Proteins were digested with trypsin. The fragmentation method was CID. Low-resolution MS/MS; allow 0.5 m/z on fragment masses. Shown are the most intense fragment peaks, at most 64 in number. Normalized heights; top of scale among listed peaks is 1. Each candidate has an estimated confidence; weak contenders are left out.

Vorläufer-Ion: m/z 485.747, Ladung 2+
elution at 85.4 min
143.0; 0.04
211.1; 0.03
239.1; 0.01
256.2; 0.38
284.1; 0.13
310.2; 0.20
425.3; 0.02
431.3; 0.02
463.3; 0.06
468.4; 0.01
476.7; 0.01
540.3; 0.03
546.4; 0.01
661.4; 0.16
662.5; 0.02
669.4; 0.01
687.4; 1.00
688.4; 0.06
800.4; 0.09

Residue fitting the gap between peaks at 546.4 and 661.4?
Gap: 115.0 | Match: aspartate (D) | Residue mass: 115.0

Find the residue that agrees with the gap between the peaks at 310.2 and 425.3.
The gap comes to 115.1. The residue that fits is aspartate (D), residue mass 115.0.

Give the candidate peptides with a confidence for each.
(cam)-IIFDDYK, 85%

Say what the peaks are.
687.4 [y5]; 256.2 [a2]; 310.2 [y2]; 661.4 [b5]; 284.1 [b2]; 800.4 [y6]; 688.4 [y5 13C]; 143.0 [a1]; 540.3 [y4]; 425.3 [y3]; 662.5 [b5 13C]; 546.4 [b4]

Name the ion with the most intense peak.
It is y5 at m/z 687.4: the last 5 residues (FDDYK), charge 1+.

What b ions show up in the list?
b2, b4 and b5.